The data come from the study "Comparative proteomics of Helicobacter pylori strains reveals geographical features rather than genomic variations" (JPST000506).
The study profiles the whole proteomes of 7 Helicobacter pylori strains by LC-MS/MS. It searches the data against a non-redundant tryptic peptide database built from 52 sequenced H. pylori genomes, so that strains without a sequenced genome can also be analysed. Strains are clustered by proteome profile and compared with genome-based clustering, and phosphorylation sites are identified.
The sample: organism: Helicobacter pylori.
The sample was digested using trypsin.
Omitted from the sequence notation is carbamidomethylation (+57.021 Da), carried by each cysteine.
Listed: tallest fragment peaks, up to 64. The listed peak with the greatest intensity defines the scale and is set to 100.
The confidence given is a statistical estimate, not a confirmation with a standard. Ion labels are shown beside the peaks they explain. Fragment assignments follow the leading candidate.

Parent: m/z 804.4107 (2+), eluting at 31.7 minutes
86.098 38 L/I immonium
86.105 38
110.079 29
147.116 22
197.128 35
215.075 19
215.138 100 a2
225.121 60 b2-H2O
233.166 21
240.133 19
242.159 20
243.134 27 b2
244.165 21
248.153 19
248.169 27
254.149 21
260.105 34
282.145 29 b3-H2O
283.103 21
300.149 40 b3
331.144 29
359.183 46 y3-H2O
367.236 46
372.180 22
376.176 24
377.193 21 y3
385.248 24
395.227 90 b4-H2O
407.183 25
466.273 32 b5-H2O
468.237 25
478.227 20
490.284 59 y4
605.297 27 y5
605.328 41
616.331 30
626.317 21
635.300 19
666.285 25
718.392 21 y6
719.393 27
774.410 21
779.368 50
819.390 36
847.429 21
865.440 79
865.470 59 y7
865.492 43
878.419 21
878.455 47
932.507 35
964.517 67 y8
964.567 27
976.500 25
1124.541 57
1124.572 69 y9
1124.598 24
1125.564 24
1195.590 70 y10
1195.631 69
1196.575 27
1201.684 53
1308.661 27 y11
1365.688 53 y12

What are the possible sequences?
ELGLACVFLDLETK
Conf.: 99%

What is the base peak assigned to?
m/z 215.138 is labelled a2, which refers to the first 2 residues (EL), charge 1+, minus CO.